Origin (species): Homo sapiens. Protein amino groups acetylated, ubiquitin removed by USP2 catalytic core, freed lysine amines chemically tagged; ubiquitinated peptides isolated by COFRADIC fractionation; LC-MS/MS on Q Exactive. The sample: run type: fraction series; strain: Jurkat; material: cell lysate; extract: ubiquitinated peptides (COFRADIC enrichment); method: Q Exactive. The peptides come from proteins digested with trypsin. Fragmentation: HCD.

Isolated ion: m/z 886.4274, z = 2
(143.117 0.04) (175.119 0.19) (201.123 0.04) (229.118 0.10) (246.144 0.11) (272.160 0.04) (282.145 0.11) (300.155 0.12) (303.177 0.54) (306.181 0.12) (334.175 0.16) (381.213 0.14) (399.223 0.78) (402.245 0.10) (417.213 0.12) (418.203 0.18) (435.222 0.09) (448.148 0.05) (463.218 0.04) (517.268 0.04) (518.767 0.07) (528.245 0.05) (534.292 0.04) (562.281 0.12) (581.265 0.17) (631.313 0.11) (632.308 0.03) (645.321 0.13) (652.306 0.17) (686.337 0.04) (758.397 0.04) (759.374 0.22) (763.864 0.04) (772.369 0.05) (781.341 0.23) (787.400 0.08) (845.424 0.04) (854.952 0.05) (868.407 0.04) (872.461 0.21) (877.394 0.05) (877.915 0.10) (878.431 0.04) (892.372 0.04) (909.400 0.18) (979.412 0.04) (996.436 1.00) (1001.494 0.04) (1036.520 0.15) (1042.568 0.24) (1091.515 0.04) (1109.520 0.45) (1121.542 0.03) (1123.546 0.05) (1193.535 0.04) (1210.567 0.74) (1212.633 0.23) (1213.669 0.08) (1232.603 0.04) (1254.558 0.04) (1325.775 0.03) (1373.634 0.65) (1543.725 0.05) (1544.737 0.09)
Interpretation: VEK[+42.0106]YTISQEAYDQR
Reliability: 95%
Lower-ranked matches: [+42.0106]-VEKYTISQEAYDQR, probability 5%
The fragments leave the site open.
Elemental formula: C77H118N20O28 | Mass error: -1.2 ppm | Bonds covered: 12 of 13 | Species: Homo sapiens | Observed mass: 1770.840 Da | Stretches of unproven order: V1-E2
Ions assigned (top candidate): 175.12 (y1 +R) | 303.18 (y2 +Q) | 418.20 (y3 +D) | 581.27 (y4 +Y) | 652.31 (y5 +A) | 781.34 (y6 +E) | 909.40 (y7 +Q) | 996.44 (y8 +S) | 1109.52 (y9 +I) | 1210.57 (y10 +T) | 1373.63 (y11 +Y) | 1543.73 (y12 +K[+42.0106]) | 772.37 (y12++) | 229.12 (b2 +VE) | 399.22 (b3 +K[+42.0106]) | 562.28 (b4 +Y) | 892.37 (y7-NH3) | 979.41 (y8-NH3) | 1091.52 (y9-H2O) | 1193.54 (y10-NH3) | 763.86 (y12-NH3++) | 381.21 (b3-H2O) | 645.32 (b5-H2O) | 758.40 (b6-H2O) | 201.12 (a2) | 534.29 (a4) | 877.92 (precursor-NH3++) | 272.16 (int EK[+42.0106]-CO) | 282.15 (int EK[+42.0106]-H2O) | 300.16 (int EK[+42.0106]) | 306.18 (int K[+42.0106]Y-CO) | 334.18 (int K[+42.0106]Y) | 417.21 (int K[+42.0106]YT-H2O) | 435.22 (int K[+42.0106]YT) | 463.22 (int EK[+42.0106]Y) | 143.12 (Imm-K(ac))